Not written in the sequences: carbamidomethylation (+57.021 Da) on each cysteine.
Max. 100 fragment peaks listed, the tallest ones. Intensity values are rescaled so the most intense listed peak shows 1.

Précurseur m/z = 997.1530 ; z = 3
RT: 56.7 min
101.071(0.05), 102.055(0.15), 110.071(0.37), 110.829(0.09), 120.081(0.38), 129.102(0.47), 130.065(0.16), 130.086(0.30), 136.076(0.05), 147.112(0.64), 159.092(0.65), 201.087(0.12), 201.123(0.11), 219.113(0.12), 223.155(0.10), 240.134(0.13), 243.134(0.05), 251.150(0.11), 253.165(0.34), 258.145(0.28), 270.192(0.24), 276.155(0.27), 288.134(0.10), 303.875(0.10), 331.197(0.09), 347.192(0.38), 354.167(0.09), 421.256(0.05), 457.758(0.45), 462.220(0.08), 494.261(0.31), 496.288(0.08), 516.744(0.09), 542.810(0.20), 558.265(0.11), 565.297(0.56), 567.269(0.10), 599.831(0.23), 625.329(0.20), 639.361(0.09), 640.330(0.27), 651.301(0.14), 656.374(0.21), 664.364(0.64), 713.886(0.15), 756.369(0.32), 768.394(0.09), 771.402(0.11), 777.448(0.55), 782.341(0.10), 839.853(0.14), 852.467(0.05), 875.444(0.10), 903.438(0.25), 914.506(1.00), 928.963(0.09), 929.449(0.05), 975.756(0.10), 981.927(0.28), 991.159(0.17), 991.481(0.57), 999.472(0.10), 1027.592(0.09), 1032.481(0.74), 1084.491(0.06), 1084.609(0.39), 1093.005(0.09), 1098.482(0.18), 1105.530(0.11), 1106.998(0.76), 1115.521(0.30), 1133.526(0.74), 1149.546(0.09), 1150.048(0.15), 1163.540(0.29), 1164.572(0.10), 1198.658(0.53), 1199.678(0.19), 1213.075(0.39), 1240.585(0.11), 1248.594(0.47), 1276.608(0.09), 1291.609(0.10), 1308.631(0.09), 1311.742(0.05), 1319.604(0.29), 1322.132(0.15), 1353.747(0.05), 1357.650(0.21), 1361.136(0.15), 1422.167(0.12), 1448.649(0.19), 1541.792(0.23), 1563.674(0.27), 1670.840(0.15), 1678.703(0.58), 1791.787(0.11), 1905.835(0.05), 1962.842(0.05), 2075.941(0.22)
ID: LRPEEMFETWEDDLNGIHIVAFAEK
Confidence in the match: very high, 99%
PTMs: none
Molecular formula: C135H201N33O42S
Theoretical neutral mass: 2988.4328 Da
Mass error: +1.5 ppm
Matched intensity: 87%
Backbone bonds with an ion: 22 of 24
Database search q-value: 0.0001
Neutral mass: 2988.437 Da
Residues the ladder does not order: L1-R2, P3-E4
Labelled peaks: y1 = 147.112; y2 = 276.155; y3 = 347.192; y4 = 494.261; y5 = 565.297; y6 = 664.364; y7 = 777.448; y8 = 914.506; y8++ = 457.758; y9 = 1027.592; y10 = 1084.609; y10++ = 542.810; y11 = 1198.658; y11++ = 599.831; y12 = 1311.742; y12++ = 656.374; y13++ = 713.886; y14 = 1541.792; y14++ = 771.402; y15 = 1670.840; y16++ = 928.963; b2 = 270.192; b4 = 496.288; b5 = 625.329; b6 = 756.369; b7 = 903.438; b8 = 1032.481; b8++ = 516.744; b9 = 1133.526; b9++ = 567.269; b10 = 1319.604; b11 = 1448.649; b12 = 1563.674; b12++ = 782.341; b13 = 1678.703; b13++ = 839.853; b14 = 1791.787; b15 = 1905.835; b16 = 1962.842; b16++ = 981.927; b17 = 2075.941; b18++ = 1106.998; b19++ = 1163.540; b20++ = 1213.075; b21++ = 1248.594; b22++ = 1322.132; b23++ = 1357.650; b24++ = 1422.167; y1-H2O = 129.102; y1-NH3 = 130.086; y2-H2O = 258.145; b2-NH3 = 253.165; b4-NH3++ = 240.134; b9-H2O = 1115.521; b9-H2O++ = 558.265; b10-H2O++ = 651.301; b18-NH3++ = 1098.482; a7 = 875.444; a9 = 1105.530; a10 = 1291.609; precursor-NH3+++ = 991.481; int AE = 201.087; int AF = 219.113; int IH-CO = 223.155; int IH = 251.150; int TW = 288.134; int GIHI = 421.256; E immonium = 102.055; H immonium = 110.071; F immonium = 120.081; W immonium = 159.092

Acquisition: Source organism: Homo sapiens. Experimental condition: material: right atrium biopsy; clinical group: mitral valve regurgitation; fraction: 10. Digestion of the proteins employed trypsin. Instrument used: Q Exactive. Fragmentation used: HCD.